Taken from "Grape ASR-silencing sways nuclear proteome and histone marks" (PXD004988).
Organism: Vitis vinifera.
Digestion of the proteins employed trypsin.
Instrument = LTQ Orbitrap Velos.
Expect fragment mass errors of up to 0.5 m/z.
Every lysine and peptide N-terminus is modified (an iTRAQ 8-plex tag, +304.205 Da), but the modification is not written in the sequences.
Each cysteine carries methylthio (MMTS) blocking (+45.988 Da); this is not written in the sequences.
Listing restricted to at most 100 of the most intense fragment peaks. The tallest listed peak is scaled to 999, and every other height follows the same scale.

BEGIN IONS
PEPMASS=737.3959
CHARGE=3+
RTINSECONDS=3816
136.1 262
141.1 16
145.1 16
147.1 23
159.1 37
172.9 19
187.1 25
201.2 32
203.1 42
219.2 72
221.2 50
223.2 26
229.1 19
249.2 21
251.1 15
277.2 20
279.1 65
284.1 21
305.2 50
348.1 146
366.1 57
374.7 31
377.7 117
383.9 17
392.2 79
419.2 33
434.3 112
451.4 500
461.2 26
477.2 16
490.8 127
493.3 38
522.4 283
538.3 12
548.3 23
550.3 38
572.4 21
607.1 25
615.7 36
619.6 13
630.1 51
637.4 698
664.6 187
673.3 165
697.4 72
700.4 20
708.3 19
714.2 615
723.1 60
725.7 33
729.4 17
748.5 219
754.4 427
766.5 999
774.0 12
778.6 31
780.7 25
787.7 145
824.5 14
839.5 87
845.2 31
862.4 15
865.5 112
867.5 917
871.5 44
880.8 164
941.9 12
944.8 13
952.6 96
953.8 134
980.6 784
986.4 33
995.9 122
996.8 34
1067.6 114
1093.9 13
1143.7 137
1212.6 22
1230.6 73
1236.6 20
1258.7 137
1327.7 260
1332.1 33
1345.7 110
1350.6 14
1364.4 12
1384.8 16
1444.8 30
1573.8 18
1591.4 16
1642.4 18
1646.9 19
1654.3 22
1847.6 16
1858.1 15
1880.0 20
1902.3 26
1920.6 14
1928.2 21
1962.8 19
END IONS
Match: STGFGLIYDSVEN(+0.98)AK
Probability: 0.99
Monoisotopic mass: 2209.1728 Da | Error: -3.1 ppm | Explained intensity: 83% | Bonds covered: 14 of 14 | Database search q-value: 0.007 | Neutral mass: 2209.166 Da | Stretches of unproven order: none
Assigned peaks:
immonium Y 136.1
b5++ 377.7
b1 392.2
y1-NH3 or b6++ 434.3
y1 451.4
b7++ 490.8
b2 493.3
y2 522.4
b3 550.3
b8++ 572.4
y8++ 615.7
b9++ 630.1
y3 637.4
b10-H2O++ 664.6
b10++ 673.3
b4 697.4
b11-H2O++ 714.2
b11++ 723.1
y4-H2O or y11-H2O++ 748.5
b5 754.4
y4 766.5
b12-H2O++ 778.6
b12++ 787.7
a6 839.5
b13++ 845.2
y5 865.5
b6 867.5
b14-H2O++ 871.5
b14++ 880.8
y6 952.6
b7 980.6
y7 1067.6
b8 1143.7
y8-H2O 1212.6
y8 1230.6
b9 1258.7
b10-H2O 1327.7
b10 1345.7
b11 1444.8
b12 1573.8